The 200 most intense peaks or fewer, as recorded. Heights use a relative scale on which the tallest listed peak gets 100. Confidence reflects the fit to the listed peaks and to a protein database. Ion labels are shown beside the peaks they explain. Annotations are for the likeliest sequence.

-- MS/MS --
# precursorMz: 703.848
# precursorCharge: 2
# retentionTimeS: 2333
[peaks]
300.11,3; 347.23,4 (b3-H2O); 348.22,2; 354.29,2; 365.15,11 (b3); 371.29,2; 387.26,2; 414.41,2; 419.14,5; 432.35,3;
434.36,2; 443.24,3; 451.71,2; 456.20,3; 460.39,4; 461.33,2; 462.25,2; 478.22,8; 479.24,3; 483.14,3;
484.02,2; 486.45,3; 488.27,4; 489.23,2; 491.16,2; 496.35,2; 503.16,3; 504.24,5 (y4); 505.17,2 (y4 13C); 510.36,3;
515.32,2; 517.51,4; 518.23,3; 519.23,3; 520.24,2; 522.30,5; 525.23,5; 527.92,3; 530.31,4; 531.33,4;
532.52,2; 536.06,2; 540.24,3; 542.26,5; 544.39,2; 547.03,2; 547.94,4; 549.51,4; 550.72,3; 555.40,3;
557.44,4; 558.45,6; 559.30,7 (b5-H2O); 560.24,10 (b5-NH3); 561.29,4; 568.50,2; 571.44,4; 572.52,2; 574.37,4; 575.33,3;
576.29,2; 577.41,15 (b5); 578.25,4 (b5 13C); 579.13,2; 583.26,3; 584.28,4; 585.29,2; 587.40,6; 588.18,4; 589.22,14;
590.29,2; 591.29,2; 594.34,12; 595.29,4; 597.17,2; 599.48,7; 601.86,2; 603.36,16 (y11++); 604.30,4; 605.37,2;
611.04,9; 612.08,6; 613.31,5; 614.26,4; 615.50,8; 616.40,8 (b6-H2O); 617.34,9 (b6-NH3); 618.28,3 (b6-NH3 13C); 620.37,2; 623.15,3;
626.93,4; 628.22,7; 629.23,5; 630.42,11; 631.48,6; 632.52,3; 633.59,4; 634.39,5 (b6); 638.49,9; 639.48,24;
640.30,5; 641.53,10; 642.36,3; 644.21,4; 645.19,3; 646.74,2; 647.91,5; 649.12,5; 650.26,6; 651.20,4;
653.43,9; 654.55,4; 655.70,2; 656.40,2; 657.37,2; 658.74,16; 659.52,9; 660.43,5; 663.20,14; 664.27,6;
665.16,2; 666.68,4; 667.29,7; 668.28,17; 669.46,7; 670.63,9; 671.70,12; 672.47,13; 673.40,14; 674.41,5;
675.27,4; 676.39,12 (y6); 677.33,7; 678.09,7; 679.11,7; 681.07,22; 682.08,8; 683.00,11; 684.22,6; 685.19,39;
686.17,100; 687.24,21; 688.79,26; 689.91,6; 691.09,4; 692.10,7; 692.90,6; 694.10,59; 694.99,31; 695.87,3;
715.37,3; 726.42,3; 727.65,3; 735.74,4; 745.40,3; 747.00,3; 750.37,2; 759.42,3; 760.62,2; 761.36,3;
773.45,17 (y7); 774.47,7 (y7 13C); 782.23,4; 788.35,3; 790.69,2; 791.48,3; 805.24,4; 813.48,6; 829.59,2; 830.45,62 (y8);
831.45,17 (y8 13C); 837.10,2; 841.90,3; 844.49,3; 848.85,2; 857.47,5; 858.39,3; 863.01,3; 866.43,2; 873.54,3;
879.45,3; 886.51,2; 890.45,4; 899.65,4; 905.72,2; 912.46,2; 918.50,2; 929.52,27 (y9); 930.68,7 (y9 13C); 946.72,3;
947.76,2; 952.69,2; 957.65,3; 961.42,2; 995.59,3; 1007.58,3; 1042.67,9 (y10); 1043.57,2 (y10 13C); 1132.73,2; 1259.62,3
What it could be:
* NSYLVGPDGTVER | very strong, 99%
Formula: C60H95N17O22 | Calculated monoisotopic mass: 1405.6838 Da | Matched intensity: 20% | Measured neutral mass: 1405.681 Da | Residues the ladder does not order: N1-S2, D8-G9, T10-R13

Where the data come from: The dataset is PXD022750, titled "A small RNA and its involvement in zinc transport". The origin of the sample is Haloferax volcanii. Conditions of this sample: strain: H66; genotype: wild type; material: cells; extract: cytosolic fraction; medium: Hv-Ca medium with uracil; time: exponential phase (OD650 0.6-0.74). The protein sample was treated with trypsin for digestion. Spectra were recorded on LTQ Orbitrap Velos using CID fragmentation. Fragments were measured at unit resolution, so match them within 0.5 m/z.